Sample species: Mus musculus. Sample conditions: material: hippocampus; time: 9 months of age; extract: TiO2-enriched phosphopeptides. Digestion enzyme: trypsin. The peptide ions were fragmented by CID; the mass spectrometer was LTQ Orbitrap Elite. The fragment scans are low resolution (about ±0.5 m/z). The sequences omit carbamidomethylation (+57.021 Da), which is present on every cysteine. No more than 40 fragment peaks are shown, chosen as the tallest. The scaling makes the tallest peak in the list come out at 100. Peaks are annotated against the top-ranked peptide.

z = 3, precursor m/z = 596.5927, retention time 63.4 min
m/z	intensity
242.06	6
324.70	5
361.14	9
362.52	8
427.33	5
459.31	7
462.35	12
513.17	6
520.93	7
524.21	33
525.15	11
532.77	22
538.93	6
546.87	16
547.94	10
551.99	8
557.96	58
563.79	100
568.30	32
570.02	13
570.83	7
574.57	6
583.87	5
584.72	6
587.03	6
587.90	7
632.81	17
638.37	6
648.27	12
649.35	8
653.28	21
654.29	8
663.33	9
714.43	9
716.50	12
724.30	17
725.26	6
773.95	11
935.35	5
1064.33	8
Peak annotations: 361.14 = y2 +WR, 524.21 = y3 +Y, 653.28 = y4 +E, 724.30 = y5 +A, 362.52 = y5++, 427.33 = y6++ +E, 638.37 = y10++, 773.95 = y13++ +PSS, 242.06 = b3 +VAA, 513.17 = b6 +PSS, 935.35 = b10, 1064.33 = b11 +E, 532.77 = b11++, 568.30 = b12++ +A, 714.43 = b14++ +EY, 459.31 = b10-H2O++, 583.87 = b13-H3PO4++, 632.81 = b13++ or y11-H3PO4++, 563.79 = prec-H3PO4+++, 525.15 = y3 iso1, 654.29 = y4 iso1
Proposed peptide: VAAPSSS(+79.97)PSAEAEYWR
Posterior probability: 0.90
Other contenders: VAAPSSSPS(+79.97)AEAEYWR (0.05)
Same sequence; the site is what is uncertain.
Modified residues: phosphorylation on S7
Precursor error: -0.0 ppm
Explained intensity: 62%
Bond coverage: 7 of 15